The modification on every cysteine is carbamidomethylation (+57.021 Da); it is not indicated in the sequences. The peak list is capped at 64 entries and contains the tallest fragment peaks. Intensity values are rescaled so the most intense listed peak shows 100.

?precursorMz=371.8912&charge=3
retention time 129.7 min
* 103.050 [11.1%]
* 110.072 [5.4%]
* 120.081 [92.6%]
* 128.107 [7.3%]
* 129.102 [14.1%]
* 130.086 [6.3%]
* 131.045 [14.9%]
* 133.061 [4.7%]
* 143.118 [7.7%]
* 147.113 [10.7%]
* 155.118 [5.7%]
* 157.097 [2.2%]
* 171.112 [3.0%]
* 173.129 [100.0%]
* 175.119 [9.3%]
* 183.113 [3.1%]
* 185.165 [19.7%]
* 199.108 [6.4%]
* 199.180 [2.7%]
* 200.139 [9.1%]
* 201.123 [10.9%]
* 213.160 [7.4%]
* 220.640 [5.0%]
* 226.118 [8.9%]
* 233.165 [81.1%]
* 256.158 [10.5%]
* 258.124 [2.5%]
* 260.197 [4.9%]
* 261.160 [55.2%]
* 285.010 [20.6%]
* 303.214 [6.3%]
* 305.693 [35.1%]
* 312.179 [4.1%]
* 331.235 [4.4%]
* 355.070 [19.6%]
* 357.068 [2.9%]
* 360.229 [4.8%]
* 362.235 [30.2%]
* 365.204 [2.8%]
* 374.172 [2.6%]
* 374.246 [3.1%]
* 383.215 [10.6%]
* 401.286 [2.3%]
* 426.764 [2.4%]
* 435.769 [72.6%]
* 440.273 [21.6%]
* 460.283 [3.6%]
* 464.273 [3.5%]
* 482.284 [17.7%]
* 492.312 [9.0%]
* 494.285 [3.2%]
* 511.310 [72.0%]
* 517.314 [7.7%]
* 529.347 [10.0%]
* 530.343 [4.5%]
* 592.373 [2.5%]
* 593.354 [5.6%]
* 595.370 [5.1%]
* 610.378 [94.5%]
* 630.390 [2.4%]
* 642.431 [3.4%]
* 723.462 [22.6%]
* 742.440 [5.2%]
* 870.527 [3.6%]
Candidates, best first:
1) [Carbamyl]-SIFLVAHRK (0.99)
Elemental formula: C51H84N16O12
Explained intensity: 71%
Source protein: Signal peptidase complex subunit 2 (SPCS2, Q15005)
Organism: Homo sapiens
Measured neutral mass: 1112.652 Da
Order not fixed by the main ion series: none
Interpreted peaks: y5 = 610.378, imm(F) = 120.081, int IF-CO = 233.165, y7(2+) = 435.769, y4 = 511.310, int IF = 261.160, y5(2+) = 305.693, y6(2+) = 362.235, y6 = 723.462, y3 = 440.273, int LV-CO = 185.165, b1 = 131.045, y1-H2O = 129.102, a1 = 103.050, y1 = 147.113, y4(2+) = 256.158, y8(2+) = 492.312, b2-H2O = 226.118, int VA-CO = 143.118, int LV = 213.160, y2 = 303.214, y1-NH3 = 130.086, y5-NH3 = 593.354, imm(H) = 110.072, y3(2+) = 220.640, int FLV = 360.229, y7 = 870.527, int VAHR = 464.273, y4-NH3 = 494.285, int IFL = 374.246, int VA = 171.112, int AHR = 365.204

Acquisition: The origin of the sample is Homo sapiens. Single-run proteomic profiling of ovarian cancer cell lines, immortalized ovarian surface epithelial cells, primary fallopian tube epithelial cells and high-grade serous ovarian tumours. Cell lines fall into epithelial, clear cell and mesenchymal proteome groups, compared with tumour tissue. The sample: material: cell line; strain: SNU119. Enzyme used for proteolysis: trypsin. Method used for fragmentation: HCD.